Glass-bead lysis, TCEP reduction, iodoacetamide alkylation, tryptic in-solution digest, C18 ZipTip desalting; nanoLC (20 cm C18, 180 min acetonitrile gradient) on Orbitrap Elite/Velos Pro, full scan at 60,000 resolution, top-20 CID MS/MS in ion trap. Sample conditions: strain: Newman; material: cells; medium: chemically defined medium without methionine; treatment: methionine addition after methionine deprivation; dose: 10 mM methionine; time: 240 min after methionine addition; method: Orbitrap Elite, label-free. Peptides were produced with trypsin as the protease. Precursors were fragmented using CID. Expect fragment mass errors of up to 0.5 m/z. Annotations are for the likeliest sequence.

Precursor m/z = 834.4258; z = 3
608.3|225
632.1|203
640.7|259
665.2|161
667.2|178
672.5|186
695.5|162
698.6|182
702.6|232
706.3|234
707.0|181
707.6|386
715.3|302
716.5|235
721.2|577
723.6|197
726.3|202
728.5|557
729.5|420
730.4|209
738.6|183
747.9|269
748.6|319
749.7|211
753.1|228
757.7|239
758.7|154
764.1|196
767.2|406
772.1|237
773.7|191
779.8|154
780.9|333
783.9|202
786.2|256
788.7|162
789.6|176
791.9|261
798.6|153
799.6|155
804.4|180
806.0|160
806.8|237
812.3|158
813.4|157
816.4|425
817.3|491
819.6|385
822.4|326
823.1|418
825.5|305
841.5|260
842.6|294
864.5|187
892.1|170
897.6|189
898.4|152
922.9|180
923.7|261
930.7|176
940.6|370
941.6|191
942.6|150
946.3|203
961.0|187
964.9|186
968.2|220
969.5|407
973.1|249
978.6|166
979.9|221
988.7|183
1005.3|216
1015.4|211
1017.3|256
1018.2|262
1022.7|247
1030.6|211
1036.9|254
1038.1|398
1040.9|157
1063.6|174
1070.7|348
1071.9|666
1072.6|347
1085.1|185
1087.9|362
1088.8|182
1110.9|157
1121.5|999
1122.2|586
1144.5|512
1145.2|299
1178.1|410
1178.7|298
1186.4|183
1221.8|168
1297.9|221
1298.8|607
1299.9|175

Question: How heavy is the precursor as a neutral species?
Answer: The value is 2500.256 Da, the product of (m/z − 1.00728) and 3.

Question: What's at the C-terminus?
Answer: K (lysine).

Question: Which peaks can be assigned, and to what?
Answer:
y5: 608.3
y6: 707.6
b14++: 767.2
y7: 822.4
y8: 969.5
b9: 978.6
b18++: 1005.3
y9 or b19++: 1070.7
b21++: 1178.1
b11: 1221.8

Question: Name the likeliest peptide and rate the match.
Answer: SSHLLILVDENPLTFDVDMNTK
How sure: almost certain

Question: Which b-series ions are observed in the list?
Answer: b9, b11, b14, b18 and b21.

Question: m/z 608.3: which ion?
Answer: The peak at m/z 608.3 is y5: the last 5 residues (DMNTK), charge 1+.

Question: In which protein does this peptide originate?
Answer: Uncharacterized protein (CNH36_10560, A0AAP2JV11), residues 54 to 75.